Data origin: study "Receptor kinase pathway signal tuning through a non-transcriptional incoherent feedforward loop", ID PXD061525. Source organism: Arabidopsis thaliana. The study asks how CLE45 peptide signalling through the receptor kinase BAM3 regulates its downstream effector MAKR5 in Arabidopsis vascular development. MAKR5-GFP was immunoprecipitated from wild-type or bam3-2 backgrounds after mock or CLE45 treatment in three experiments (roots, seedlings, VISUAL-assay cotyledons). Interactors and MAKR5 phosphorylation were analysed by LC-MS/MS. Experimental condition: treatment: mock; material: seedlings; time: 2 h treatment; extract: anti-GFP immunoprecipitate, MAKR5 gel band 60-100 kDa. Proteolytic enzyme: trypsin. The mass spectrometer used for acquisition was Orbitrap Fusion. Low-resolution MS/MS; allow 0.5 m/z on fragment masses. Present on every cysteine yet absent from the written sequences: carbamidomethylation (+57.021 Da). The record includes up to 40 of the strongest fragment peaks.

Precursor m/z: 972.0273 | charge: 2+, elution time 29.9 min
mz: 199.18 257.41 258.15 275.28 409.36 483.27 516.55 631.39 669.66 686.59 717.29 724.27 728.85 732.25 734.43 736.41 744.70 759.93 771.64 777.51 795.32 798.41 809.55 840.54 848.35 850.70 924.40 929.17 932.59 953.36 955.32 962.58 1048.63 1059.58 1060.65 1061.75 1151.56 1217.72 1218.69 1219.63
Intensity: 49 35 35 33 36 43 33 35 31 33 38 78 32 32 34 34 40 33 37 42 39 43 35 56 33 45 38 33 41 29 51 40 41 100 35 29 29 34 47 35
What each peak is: 275.28 (y2 +QK), 516.55 (y4 +KI), 631.39 (y5 +D), 744.70 (y6 +I), 1217.72 (y10), 199.18 (a2)
ID: LLQSGQVTQEDIDKIQK
Certainty: good, 90%
Modifications: none
Chemical formula: C83H143N23O30
Precursor mass error: +1.5 ppm
Explained intensity: 14%
Bonds covered: 5 of 16
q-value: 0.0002
Precursor neutral mass: 1942.040 Da